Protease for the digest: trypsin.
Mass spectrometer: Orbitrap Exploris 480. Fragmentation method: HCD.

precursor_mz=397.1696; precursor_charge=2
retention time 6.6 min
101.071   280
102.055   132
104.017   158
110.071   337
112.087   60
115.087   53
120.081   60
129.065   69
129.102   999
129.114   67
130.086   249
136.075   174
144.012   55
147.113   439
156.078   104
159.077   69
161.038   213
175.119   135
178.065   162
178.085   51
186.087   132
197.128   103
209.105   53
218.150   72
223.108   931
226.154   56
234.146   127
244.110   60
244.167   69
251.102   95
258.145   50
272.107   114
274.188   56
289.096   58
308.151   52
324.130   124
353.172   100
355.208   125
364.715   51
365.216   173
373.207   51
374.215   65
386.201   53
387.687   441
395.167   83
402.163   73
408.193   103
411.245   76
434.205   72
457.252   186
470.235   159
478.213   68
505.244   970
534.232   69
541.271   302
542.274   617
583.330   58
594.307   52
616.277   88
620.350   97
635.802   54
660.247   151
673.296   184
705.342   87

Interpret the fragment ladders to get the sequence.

A neutral mass of 792.325 Da follows from the precursor at m/z 397.1696 with charge 2+.

In the y series, reading runs from the C-terminus and begins at water plus a proton (19.018):
y1 147.113: +128.095 = K
y2 234.146: +87.033 = S
y? 408.193: +174.047 = a gap, perhaps A + C, or S + S
y? 505.244: +97.051 = P
Remainder from the last y ion to MH+: 288.09 = a stretch of undetermined residues

The b-ion series, read from the N-terminus, with a start of 1.007 (one proton):
b2 161.038: +160.031 = a gap, perhaps C + G
b3 289.096: +128.058 = Q

These steps get as far as [160.031]QP[174.047]SK, leaving the gaps open.

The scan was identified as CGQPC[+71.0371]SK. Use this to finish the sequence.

160.031 = CG (calculated 160.031)
174.047 = C[+71.0371] (calculated 174.046)
The peptide's calculated mass is 792.326 Da.

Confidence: high
Peak identities: 101.071 -> imm(Q), 129.102 -> y1-H2O, 130.086 -> y1-NH3, 147.113 -> y1, 161.038 -> b2, 234.146 -> y2, 289.096 -> b3, 308.151 -> y5-H2O²⁺, 408.193 -> y3, 505.244 -> y4, 616.277 -> y5-NH3, 673.296 -> y6-NH3